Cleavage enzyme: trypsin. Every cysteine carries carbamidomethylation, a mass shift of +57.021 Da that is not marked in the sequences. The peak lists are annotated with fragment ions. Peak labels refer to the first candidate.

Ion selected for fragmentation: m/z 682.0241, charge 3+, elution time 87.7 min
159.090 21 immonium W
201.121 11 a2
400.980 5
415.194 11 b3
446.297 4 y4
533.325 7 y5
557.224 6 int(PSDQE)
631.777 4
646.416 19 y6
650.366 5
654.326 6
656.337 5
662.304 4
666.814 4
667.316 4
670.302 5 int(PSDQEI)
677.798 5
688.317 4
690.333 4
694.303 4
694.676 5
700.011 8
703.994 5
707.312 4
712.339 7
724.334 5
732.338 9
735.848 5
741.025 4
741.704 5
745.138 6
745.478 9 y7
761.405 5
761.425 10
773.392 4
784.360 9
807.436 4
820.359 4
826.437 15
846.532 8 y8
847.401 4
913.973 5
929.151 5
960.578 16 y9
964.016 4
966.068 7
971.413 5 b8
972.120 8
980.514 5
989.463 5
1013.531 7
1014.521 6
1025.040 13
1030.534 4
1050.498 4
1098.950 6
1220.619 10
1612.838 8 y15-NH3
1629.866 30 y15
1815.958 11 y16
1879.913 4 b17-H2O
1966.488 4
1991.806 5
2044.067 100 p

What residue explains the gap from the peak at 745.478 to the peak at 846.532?
The gap comes to 101.054. The residue that fits is threonine (T), residue mass 101.048.

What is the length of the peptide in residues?
18 amino acid residues.

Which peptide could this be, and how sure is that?
DIWPSDQEINTVISSVLK 99%

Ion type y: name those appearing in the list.
y4, y5, y6, y7, y8, y9, y15 and y16.